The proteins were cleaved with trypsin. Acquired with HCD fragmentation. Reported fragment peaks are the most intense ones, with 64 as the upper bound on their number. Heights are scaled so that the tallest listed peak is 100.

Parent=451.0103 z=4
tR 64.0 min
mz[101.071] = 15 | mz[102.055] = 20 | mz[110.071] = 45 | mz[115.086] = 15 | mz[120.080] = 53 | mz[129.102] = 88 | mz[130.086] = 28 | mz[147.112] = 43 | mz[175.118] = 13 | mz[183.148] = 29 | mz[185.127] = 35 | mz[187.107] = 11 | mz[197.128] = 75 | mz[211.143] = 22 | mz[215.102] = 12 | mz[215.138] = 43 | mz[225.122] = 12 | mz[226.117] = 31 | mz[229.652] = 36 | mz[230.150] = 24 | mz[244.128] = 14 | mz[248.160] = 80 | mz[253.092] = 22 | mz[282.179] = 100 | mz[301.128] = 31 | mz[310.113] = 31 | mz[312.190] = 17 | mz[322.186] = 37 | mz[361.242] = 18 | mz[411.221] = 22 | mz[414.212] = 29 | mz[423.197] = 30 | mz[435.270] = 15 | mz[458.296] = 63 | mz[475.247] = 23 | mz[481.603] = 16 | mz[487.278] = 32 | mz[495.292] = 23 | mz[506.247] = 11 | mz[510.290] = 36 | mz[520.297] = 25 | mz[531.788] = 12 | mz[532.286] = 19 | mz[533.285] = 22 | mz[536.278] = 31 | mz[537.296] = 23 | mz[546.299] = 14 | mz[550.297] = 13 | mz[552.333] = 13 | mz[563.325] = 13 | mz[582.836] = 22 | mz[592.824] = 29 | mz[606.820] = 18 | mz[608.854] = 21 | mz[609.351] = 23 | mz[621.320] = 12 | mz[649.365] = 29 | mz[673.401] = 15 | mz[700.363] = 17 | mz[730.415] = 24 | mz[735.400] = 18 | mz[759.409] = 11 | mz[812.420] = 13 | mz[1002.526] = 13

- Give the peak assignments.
  102.055 (a1), 120.080 (imm(F)), 129.102 (y1-H2O), 130.086 (y1-NH3), 147.112 (y1), 215.138 (a2), 225.122 (b2-H2O), 229.652 (y4 2+), 230.150 (y2-H2O), 248.160 (y2), 312.190 (PIT internal), 361.242 (y3), 458.296 (y4), 487.278 (y12 3+), 495.292 (y8 2+), 520.297 (y13 3+), 532.286 (IDRF internal), 533.285 (b9-H2O 2+), 606.820 (b10-H2O 2+), 608.854 (y10 2+), 609.351 (y10 2+ M+1), 730.415 (y12 2+)

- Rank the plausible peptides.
  ELVDKNIDRFIPITK
Certainty: 99%